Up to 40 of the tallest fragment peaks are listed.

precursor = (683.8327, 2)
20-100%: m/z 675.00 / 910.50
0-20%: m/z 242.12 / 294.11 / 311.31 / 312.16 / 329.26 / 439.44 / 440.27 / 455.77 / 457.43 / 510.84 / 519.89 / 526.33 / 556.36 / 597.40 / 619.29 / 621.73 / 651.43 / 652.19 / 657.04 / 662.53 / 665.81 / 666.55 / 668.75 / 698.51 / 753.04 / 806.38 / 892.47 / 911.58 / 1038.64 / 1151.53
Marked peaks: 597.40 y5, 698.51 y6 +T, 910.50 y8 +PD, 455.77 y8^2, 1038.64 y9 +Q, 519.89 y9^2, 1151.53 y10 +I, 329.26 b3 +QSI, 457.43 b4 +Q, 892.47 y8-18, 510.84 y9-18^2, 311.31 b3-18, 651.43 b6-18, 675.00 precursor-18^2
Shortlist:
1. QSIQPDTASTYR	0.99
Modifications: none
Molecular formula: C57H91N17O22
Backbone bonds with an ion: 5 of 11
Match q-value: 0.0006

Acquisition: The biological material was derived from Magallana gigas. Sample conditions: material: gill mitochondria. The proteins were cleaved with trypsin. Fragmentation was carried out by CID. The fragment scans are low resolution (about ±0.5 m/z).